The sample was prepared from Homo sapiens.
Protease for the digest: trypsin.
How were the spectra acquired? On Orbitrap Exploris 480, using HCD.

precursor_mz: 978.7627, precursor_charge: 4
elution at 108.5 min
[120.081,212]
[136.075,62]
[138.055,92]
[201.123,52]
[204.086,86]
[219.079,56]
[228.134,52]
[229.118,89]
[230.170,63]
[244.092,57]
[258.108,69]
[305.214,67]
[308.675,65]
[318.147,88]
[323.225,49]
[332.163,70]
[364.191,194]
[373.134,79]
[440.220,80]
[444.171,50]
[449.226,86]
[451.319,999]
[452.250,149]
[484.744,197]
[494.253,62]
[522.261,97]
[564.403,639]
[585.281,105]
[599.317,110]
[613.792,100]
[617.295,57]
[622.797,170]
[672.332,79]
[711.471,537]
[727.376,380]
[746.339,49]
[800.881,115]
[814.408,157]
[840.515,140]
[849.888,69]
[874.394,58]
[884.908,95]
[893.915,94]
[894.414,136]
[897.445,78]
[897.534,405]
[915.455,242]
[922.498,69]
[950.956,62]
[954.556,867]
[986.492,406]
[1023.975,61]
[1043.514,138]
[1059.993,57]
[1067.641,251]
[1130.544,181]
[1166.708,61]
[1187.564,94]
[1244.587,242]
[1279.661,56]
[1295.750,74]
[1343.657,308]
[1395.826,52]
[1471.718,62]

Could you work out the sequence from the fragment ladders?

The 4+ precursor at m/z 978.7627 corresponds to a neutral mass of 3911.022 Da.

The y-ion series, read from the C-terminus, with a start of 19.018 (water plus a proton):
y1 451.319: +432.301 = K(+304.21)
y2 564.403: +113.084 = L/I
y3 711.471: +147.068 = F
y4 840.515: +129.044 = E
y5 897.534: +57.019 = G
y6 954.556: +57.022 = G
y7 1067.641: +113.085 = L/I
y8 1166.708: +99.067 = V
y9 1295.750: +129.042 = E
From the last y ion up to MH+: 2616.28 = an unread stretch

Take a proton (1.007) as the start and read the b series from the N-terminus:
b1 452.250: +451.243 = M(+15.99) with the terminal +304.21
b2 599.317: +147.067 = F
b3 727.376: +128.059 = Q
b4 814.408: +87.032 = S
b5 915.455: +101.047 = T
b6 986.492: +71.037 = A
b7 1043.514: +57.022 = G
b8 1130.544: +87.030 = S
b9 1187.564: +57.020 = G
b10 1244.587: +57.023 = G
b11 1343.657: +99.070 = V
b12 1471.718: +128.061 = Q

b 1471.718 plus y 1295.750 differs from the neutral mass plus two protons by 1145.57 = an unread stretch

Partial sequence: (+304.21)-M(+15.99)FQSTAGSGGVQ(1145.57 Da)EVLGGEFLK(+304.21). Any L could be I.

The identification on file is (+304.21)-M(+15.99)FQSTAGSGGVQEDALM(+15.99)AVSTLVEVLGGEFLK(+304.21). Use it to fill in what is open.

EDALM(+15.99)AVSTLV accounts for the 1145.57 gap (calc. 1145.564).
Peptide mass: 3911.019 Da (calculated).

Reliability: 0.99
What each peak is: y1 451.319; y6 954.556; y2 564.403; y3 711.471; b6 986.492; y5 897.534; b3 727.376; b11 1343.657; y7 1067.641; b10 1244.587; b5 915.455; imm. F 120.081; b8 1130.544; b4 814.408; b1 452.250; y4 840.515; b7 1043.514; b2 599.317; b9 1187.564; internal VE 229.118; internal M(+15.99)AV 318.147; internal QED 373.134; b5-H2O 897.445; y9 1295.750; internal ALM(+15.99) 332.163; internal QE 258.108; b6-CH4SO 922.498; cleaved tag 305.214; b12 1471.718; y8 1166.708; internal GGE 244.092; internal M(+15.99)A 219.079; b11-CH4SO 1279.661; internal VQ 228.134; internal VE-CO 201.123; internal QEDA 444.171